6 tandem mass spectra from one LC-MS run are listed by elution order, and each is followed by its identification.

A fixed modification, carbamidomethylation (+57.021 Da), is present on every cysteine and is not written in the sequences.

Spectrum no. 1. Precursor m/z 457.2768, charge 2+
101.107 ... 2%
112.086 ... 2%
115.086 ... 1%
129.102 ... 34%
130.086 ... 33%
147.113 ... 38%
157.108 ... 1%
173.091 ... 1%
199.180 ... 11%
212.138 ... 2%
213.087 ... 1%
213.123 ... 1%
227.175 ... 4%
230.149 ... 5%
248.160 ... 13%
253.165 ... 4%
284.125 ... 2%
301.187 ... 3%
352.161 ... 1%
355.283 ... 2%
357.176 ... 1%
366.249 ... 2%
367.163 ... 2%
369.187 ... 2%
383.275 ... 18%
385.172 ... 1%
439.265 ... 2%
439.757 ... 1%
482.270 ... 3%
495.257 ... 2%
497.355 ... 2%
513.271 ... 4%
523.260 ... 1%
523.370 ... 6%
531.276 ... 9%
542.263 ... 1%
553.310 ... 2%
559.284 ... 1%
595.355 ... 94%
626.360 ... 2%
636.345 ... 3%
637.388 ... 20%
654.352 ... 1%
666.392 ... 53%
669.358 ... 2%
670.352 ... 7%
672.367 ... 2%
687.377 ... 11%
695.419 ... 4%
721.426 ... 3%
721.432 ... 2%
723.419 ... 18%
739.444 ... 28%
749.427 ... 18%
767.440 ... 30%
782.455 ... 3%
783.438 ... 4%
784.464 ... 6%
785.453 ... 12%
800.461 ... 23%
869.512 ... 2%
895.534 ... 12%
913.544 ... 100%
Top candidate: ILRPDATK
Confidence in the match: 0.99
Molecular formula: C40H72N12O12
Calculated mass: 912.5393 Da
Precursor mass error: -0.2 ppm
Precursor neutral mass: 912.539 Da
Fragment annotation:
101.107 ... 2% = K immonium
112.086 ... 2% = R-NH3 immonium
115.086 ... 1% = unknown
129.102 ... 34% = y_1-H2O+
130.086 ... 33% = y_1-NH3+
147.113 ... 38% = y_1+
157.108 ... 1% = unknown
173.091 ... 1% = int(AT)
199.180 ... 11% = a_2+
212.138 ... 2% = unknown
213.087 ... 1% = int(PD)
213.123 ... 1% = unknown
227.175 ... 4% = b_2+
230.149 ... 5% = y_2-H2O+
248.160 ... 13% = y_2+
253.165 ... 4% = unknown
284.125 ... 2% = int(PDA)
301.187 ... 3% = y_3-H2O+
352.161 ... 1% = unknown
355.283 ... 2% = a_3+
357.176 ... 1% = unknown
366.249 ... 2% = b_3-NH3+
367.163 ... 2% = unknown
369.187 ... 2% = int(RPD)
383.275 ... 18% = b_3+
385.172 ... 1% = int(PDAT)
439.265 ... 2% = unknown
439.757 ... 1% = unknown
482.270 ... 3% = int(LRPD)
495.257 ... 2% = unknown
497.355 ... 2% = unknown
513.271 ... 4% = y_5-H2O+
523.260 ... 1% = unknown
523.370 ... 6% = unknown
531.276 ... 9% = y_5+
542.263 ... 1% = unknown
553.310 ... 2% = unknown
559.284 ... 1% = unknown
595.355 ... 94% = b_5+
626.360 ... 2% = unknown
636.345 ... 3% = unknown
637.388 ... 20% = unknown
654.352 ... 1% = unknown
666.392 ... 53% = b_6+
669.358 ... 2% = unknown
670.352 ... 7% = y_6-NH3+
672.367 ... 2% = unknown
687.377 ... 11% = y_6+
695.419 ... 4% = unknown
721.426 ... 3% = unknown
721.432 ... 2% = unknown
723.419 ... 18% = unknown
739.444 ... 28% = a_7+
749.427 ... 18% = b_7-H2O+
767.440 ... 30% = b_7+
782.455 ... 3% = y_7-H2O+
783.438 ... 4% = y_7-NH3+
784.464 ... 6% = unknown
785.453 ... 12% = unknown
800.461 ... 23% = y_7+
869.512 ... 2% = unknown
895.534 ... 12% = unknown
913.544 ... 100% = p+

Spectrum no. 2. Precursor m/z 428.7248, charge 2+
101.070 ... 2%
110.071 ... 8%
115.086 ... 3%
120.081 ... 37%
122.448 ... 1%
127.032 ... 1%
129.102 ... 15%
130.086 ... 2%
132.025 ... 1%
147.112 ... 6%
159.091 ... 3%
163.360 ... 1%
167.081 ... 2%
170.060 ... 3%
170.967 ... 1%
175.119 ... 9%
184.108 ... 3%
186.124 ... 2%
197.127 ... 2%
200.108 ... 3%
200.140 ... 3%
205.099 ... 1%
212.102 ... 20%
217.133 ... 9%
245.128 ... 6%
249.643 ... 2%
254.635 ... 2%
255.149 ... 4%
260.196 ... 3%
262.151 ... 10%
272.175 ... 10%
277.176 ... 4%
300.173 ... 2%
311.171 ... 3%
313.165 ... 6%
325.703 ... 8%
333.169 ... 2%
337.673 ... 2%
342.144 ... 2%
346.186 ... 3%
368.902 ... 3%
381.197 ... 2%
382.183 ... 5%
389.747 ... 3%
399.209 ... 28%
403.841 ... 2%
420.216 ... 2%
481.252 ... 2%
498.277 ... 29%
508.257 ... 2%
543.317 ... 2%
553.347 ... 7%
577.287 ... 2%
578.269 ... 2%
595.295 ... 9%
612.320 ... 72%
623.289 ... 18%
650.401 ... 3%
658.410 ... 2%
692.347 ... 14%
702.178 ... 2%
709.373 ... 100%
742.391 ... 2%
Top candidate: FPNVHSR
Confidence in the match: 0.99
Molecular formula: C38H57N13O10
Calculated mass: 855.4351 Da
Precursor mass error: -0.1 ppm
Precursor neutral mass: 855.435 Da
Fragment annotation:
101.070 ... 2% = unknown
110.071 ... 8% = H immonium
115.086 ... 3% = unknown
120.081 ... 37% = F immonium
122.448 ... 1% = unknown
127.032 ... 1% = unknown
129.102 ... 15% = unknown
130.086 ... 2% = unknown
132.025 ... 1% = unknown
147.112 ... 6% = unknown
159.091 ... 3% = unknown
163.360 ... 1% = unknown
167.081 ... 2% = unknown
170.060 ... 3% = unknown
170.967 ... 1% = unknown
175.119 ... 9% = y_1+
184.108 ... 3% = int(PN-CO)
186.124 ... 2% = unknown
197.127 ... 2% = unknown
200.108 ... 3% = unknown
200.140 ... 3% = unknown
205.099 ... 1% = unknown
212.102 ... 20% = int(PN)
217.133 ... 9% = a_2+
245.128 ... 6% = b_2+
249.643 ... 2% = y_4++
254.635 ... 2% = unknown
255.149 ... 4% = unknown
260.196 ... 3% = unknown
262.151 ... 10% = y_2+
272.175 ... 10% = unknown
277.176 ... 4% = unknown
300.173 ... 2% = unknown
311.171 ... 3% = int(PNV)
313.165 ... 6% = unknown
325.703 ... 8% = unknown
333.169 ... 2% = unknown
337.673 ... 2% = unknown
342.144 ... 2% = b_3-NH3+
346.186 ... 3% = y_6-H2O++
368.902 ... 3% = unknown
381.197 ... 2% = y_3-H2O+
382.183 ... 5% = y_3-NH3+
389.747 ... 3% = unknown
399.209 ... 28% = y_3+
403.841 ... 2% = unknown
420.216 ... 2% = unknown
481.252 ... 2% = y_4-NH3+
498.277 ... 29% = y_4+
508.257 ... 2% = unknown
543.317 ... 2% = unknown
553.347 ... 7% = unknown
577.287 ... 2% = b_5-H2O+
578.269 ... 2% = b_5-NH3+
595.295 ... 9% = b_5+
612.320 ... 72% = y_5+
623.289 ... 18% = unknown
650.401 ... 3% = unknown
658.410 ... 2% = unknown
692.347 ... 14% = y_6-NH3+
702.178 ... 2% = unknown
709.373 ... 100% = y_6+
742.391 ... 2% = unknown

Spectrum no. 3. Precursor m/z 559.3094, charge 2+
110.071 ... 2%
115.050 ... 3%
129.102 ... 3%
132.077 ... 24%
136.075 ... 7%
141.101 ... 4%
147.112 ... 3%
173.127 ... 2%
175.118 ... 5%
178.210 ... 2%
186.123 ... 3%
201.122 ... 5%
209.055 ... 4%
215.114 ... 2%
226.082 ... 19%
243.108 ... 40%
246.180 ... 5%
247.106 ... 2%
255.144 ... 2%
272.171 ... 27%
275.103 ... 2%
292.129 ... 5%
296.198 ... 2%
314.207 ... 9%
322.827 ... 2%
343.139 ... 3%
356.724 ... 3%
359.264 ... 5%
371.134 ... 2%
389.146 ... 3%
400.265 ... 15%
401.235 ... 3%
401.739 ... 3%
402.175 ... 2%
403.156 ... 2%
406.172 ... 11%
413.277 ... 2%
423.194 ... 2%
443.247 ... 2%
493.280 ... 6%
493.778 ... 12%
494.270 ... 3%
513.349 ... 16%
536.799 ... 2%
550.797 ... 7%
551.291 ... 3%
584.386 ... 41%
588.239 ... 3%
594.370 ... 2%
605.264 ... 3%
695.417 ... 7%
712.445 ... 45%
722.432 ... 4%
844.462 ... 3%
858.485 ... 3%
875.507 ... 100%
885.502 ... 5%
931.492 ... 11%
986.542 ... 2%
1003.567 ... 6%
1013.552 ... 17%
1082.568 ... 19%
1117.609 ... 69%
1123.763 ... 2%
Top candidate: NQYQALKPR
Confidence in the match: 0.99
Molecular formula: C49H80N16O14
Calculated mass: 1116.6040 Da
Precursor mass error: +0.2 ppm
Precursor neutral mass: 1116.604 Da
Fragment annotation:
110.071 ... 2% = unknown
115.050 ... 3% = unknown
129.102 ... 3% = unknown
132.077 ... 24% = unknown
136.075 ... 7% = Y immonium
141.101 ... 4% = unknown
147.112 ... 3% = unknown
173.127 ... 2% = unknown
175.118 ... 5% = y_1+
178.210 ... 2% = unknown
186.123 ... 3% = unknown
201.122 ... 5% = unknown
209.055 ... 4% = unknown
215.114 ... 2% = a_2+
226.082 ... 19% = b_2-NH3+
243.108 ... 40% = b_2+
246.180 ... 5% = unknown
247.106 ... 2% = unknown
255.144 ... 2% = y_2-NH3+
272.171 ... 27% = y_2+
275.103 ... 2% = unknown
292.129 ... 5% = int(QY)
296.198 ... 2% = unknown
314.207 ... 9% = unknown
322.827 ... 2% = unknown
343.139 ... 3% = unknown
356.724 ... 3% = y_6++
359.264 ... 5% = unknown
371.134 ... 2% = unknown
389.146 ... 3% = b_3-NH3+
400.265 ... 15% = y_3+
401.235 ... 3% = unknown
401.739 ... 3% = unknown
402.175 ... 2% = unknown
403.156 ... 2% = unknown
406.172 ... 11% = b_3+
413.277 ... 2% = unknown
423.194 ... 2% = unknown
443.247 ... 2% = unknown
493.280 ... 6% = unknown
493.778 ... 12% = y_8-NH3++
494.270 ... 3% = unknown
513.349 ... 16% = y_4+
536.799 ... 2% = unknown
550.797 ... 7% = p-NH3++
551.291 ... 3% = unknown
584.386 ... 41% = y_5+
588.239 ... 3% = b_5-NH3+
594.370 ... 2% = unknown
605.264 ... 3% = b_5+
695.417 ... 7% = y_6-NH3+
712.445 ... 45% = y_6+
722.432 ... 4% = unknown
844.462 ... 3% = unknown
858.485 ... 3% = y_7-NH3+
875.507 ... 100% = y_7+
885.502 ... 5% = unknown
931.492 ... 11% = unknown
986.542 ... 2% = y_8-NH3+
1003.567 ... 6% = y_8+
1013.552 ... 17% = unknown
1082.568 ... 19% = unknown
1117.609 ... 69% = p+
1123.763 ... 2% = unknown

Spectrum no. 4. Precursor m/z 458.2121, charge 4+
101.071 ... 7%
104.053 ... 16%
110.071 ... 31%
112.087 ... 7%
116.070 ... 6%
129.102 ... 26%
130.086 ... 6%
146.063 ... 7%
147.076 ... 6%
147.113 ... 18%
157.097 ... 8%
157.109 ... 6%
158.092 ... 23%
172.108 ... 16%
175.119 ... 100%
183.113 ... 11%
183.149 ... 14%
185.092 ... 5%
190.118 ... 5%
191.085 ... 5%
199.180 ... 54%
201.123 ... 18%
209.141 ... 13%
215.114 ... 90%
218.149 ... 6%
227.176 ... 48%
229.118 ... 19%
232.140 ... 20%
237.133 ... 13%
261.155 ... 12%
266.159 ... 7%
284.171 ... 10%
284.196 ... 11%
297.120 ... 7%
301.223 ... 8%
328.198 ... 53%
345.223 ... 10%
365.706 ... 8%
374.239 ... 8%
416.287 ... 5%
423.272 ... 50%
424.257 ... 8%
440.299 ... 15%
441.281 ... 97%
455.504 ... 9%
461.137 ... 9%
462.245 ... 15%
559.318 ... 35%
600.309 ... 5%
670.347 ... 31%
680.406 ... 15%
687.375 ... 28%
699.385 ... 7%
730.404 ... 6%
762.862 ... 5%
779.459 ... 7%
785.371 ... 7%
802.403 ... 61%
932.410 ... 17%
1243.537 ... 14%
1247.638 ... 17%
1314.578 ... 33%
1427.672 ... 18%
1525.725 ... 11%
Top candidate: MSSPLASSHNSQTSMHK
Confidence in the match: 0.90
Molecular formula: C73H120N24O27S2
Calculated mass: 1828.8196 Da
Precursor mass error: -0.2 ppm
Precursor neutral mass: 1828.819 Da
Fragment annotation:
101.071 ... 7% = Q immonium
104.053 ... 16% = M immonium
110.071 ... 31% = H immonium
112.087 ... 7% = unknown
116.070 ... 6% = unknown
129.102 ... 26% = y_1-H2O+
130.086 ... 6% = y_1-NH3+
146.063 ... 7% = unknown
147.076 ... 6% = unknown
147.113 ... 18% = y_1+
157.097 ... 8% = unknown
157.109 ... 6% = unknown
158.092 ... 23% = unknown
172.108 ... 16% = unknown
175.119 ... 100% = unknown
183.113 ... 11% = unknown
183.149 ... 14% = unknown
185.092 ... 5% = unknown
190.118 ... 5% = unknown
191.085 ... 5% = a_2+
199.180 ... 54% = unknown
201.123 ... 18% = unknown
209.141 ... 13% = unknown
215.114 ... 90% = unknown
218.149 ... 6% = unknown
227.176 ... 48% = unknown
229.118 ... 19% = unknown
232.140 ... 20% = unknown
237.133 ... 13% = unknown
261.155 ... 12% = unknown
266.159 ... 7% = y_2-H2O+
284.171 ... 10% = y_2+
284.196 ... 11% = unknown
297.120 ... 7% = unknown
301.223 ... 8% = unknown
328.198 ... 53% = unknown
345.223 ... 10% = unknown
365.706 ... 8% = unknown
374.239 ... 8% = unknown
416.287 ... 5% = unknown
423.272 ... 50% = unknown
424.257 ... 8% = unknown
440.299 ... 15% = unknown
441.281 ... 97% = unknown
455.504 ... 9% = unknown
461.137 ... 9% = unknown
462.245 ... 15% = unknown
559.318 ... 35% = unknown
600.309 ... 5% = unknown
670.347 ... 31% = unknown
680.406 ... 15% = unknown
687.375 ... 28% = unknown
699.385 ... 7% = unknown
730.404 ... 6% = unknown
762.862 ... 5% = y_14++
779.459 ... 7% = unknown
785.371 ... 7% = unknown
802.403 ... 61% = unknown
932.410 ... 17% = y_8+
1243.537 ... 14% = y_11+
1247.638 ... 17% = unknown
1314.578 ... 33% = y_12+
1427.672 ... 18% = y_13+
1525.725 ... 11% = unknown

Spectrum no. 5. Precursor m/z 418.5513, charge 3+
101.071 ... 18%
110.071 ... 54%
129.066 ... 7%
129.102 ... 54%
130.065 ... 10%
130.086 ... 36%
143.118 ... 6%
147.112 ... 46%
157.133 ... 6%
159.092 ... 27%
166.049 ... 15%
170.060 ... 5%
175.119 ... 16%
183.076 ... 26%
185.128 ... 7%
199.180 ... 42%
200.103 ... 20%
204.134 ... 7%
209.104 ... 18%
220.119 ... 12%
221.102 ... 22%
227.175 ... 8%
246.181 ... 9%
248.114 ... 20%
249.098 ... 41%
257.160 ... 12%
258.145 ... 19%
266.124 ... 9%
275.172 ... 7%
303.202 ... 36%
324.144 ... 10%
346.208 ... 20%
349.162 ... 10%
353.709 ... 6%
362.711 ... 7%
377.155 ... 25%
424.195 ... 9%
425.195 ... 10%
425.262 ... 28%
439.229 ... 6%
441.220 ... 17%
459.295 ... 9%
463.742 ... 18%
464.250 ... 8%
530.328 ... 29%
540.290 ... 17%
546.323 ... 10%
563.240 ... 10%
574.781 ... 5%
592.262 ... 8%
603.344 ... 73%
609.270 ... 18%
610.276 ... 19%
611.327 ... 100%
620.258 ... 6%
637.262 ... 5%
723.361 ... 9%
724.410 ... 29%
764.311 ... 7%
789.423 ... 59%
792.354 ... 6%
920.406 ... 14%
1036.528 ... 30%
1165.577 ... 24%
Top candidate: AQQHWGSGVGVK
Confidence in the match: 0.99
Molecular formula: C55H84N18O16
Calculated mass: 1252.6313 Da
Precursor mass error: +0.6 ppm
Precursor neutral mass: 1252.632 Da
Fragment annotation:
101.071 ... 18% = Q immonium
110.071 ... 54% = H immonium
129.066 ... 7% = unknown
129.102 ... 54% = y_1-H2O+
130.065 ... 10% = unknown
130.086 ... 36% = y_1-NH3+
143.118 ... 6% = unknown
147.112 ... 46% = y_1+
157.133 ... 6% = unknown
159.092 ... 27% = W immonium
166.049 ... 15% = unknown
170.060 ... 5% = unknown
175.119 ... 16% = unknown
183.076 ... 26% = b_2-NH3+
185.128 ... 7% = unknown
199.180 ... 42% = unknown
200.103 ... 20% = b_2+
204.134 ... 7% = unknown
209.104 ... 18% = unknown
220.119 ... 12% = unknown
221.102 ... 22% = unknown
227.175 ... 8% = unknown
246.181 ... 9% = y_2+
248.114 ... 20% = unknown
249.098 ... 41% = unknown
257.160 ... 12% = unknown
258.145 ... 19% = unknown
266.124 ... 9% = unknown
275.172 ... 7% = unknown
303.202 ... 36% = y_3+
324.144 ... 10% = unknown
346.208 ... 20% = unknown
349.162 ... 10% = unknown
353.709 ... 6% = unknown
362.711 ... 7% = unknown
377.155 ... 25% = unknown
424.195 ... 9% = unknown
425.195 ... 10% = unknown
425.262 ... 28% = unknown
439.229 ... 6% = unknown
441.220 ... 17% = unknown
459.295 ... 9% = y_5+
463.742 ... 18% = y_9++
464.250 ... 8% = unknown
530.328 ... 29% = unknown
540.290 ... 17% = unknown
546.323 ... 10% = y_6+
563.240 ... 10% = unknown
574.781 ... 5% = unknown
592.262 ... 8% = unknown
603.344 ... 73% = y_7+
609.270 ... 18% = unknown
610.276 ... 19% = unknown
611.327 ... 100% = unknown
620.258 ... 6% = unknown
637.262 ... 5% = unknown
723.361 ... 9% = unknown
724.410 ... 29% = unknown
764.311 ... 7% = unknown
789.423 ... 59% = y_8+
792.354 ... 6% = unknown
920.406 ... 14% = unknown
1036.528 ... 30% = y_10-H2O+
1165.577 ... 24% = y_11-NH3+

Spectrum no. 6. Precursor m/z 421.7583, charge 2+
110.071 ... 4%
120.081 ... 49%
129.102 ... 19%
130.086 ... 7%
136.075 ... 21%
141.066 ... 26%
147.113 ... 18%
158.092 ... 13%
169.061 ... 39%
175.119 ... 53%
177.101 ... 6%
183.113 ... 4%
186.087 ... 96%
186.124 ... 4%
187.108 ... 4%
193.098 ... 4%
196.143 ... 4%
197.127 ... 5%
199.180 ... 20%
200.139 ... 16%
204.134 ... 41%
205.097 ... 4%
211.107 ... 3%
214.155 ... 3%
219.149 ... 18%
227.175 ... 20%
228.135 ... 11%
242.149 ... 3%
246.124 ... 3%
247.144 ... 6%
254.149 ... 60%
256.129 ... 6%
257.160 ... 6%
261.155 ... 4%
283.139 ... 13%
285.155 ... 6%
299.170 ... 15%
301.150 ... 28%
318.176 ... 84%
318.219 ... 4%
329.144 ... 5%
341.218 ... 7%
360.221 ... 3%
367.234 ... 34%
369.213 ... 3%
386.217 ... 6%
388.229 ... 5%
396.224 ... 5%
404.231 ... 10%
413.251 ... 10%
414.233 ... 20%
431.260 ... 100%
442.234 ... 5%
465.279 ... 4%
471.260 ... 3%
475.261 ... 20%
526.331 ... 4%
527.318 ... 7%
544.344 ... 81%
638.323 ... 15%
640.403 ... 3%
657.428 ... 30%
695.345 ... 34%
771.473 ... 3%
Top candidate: ANIIINGK
Confidence in the match: 0.99
Molecular formula: C37H67N11O11
Calculated mass: 841.5022 Da
Precursor mass error: -0.1 ppm
Precursor neutral mass: 841.502 Da
Fragment annotation:
110.071 ... 4% = unknown
120.081 ... 49% = unknown
129.102 ... 19% = y_1-H2O+
130.086 ... 7% = y_1-NH3+
136.075 ... 21% = unknown
141.066 ... 26% = unknown
147.113 ... 18% = y_1+
158.092 ... 13% = a_2+
169.061 ... 39% = b_2-NH3+
175.119 ... 53% = unknown
177.101 ... 6% = unknown
183.113 ... 4% = unknown
186.087 ... 96% = b_2+
186.124 ... 4% = y_2-H2O+
187.108 ... 4% = y_2-NH3+
193.098 ... 4% = unknown
196.143 ... 4% = unknown
197.127 ... 5% = unknown
199.180 ... 20% = int(II-CO)
200.139 ... 16% = int(NI-CO)
204.134 ... 41% = y_2+
205.097 ... 4% = unknown
211.107 ... 3% = unknown
214.155 ... 3% = unknown
219.149 ... 18% = unknown
227.175 ... 20% = int(II)
228.135 ... 11% = int(NI)
242.149 ... 3% = unknown
246.124 ... 3% = unknown
247.144 ... 6% = unknown
254.149 ... 60% = unknown
256.129 ... 6% = unknown
257.160 ... 6% = unknown
261.155 ... 4% = unknown
283.139 ... 13% = unknown
285.155 ... 6% = int(ING)
299.170 ... 15% = b_3+
301.150 ... 28% = y_3-NH3+
318.176 ... 84% = y_3+
318.219 ... 4% = unknown
329.144 ... 5% = unknown
341.218 ... 7% = int(NII)
360.221 ... 3% = unknown
367.234 ... 34% = unknown
369.213 ... 3% = unknown
386.217 ... 6% = unknown
388.229 ... 5% = unknown
396.224 ... 5% = unknown
404.231 ... 10% = unknown
413.251 ... 10% = y_4-H2O+
414.233 ... 20% = y_4-NH3+
431.260 ... 100% = y_4+
442.234 ... 5% = unknown
465.279 ... 4% = unknown
471.260 ... 3% = unknown
475.261 ... 20% = unknown
526.331 ... 4% = unknown
527.318 ... 7% = y_5-NH3+
544.344 ... 81% = y_5+
638.323 ... 15% = unknown
640.403 ... 3% = y_6-NH3+
657.428 ... 30% = y_6+
695.345 ... 34% = unknown
771.473 ... 3% = y_7+

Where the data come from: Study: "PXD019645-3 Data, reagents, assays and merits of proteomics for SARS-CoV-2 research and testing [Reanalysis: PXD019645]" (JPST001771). The sample: material: cells. Peptides were generated by digestion with trypsin. What were the spectra measured on? Orbitrap Fusion Lumos.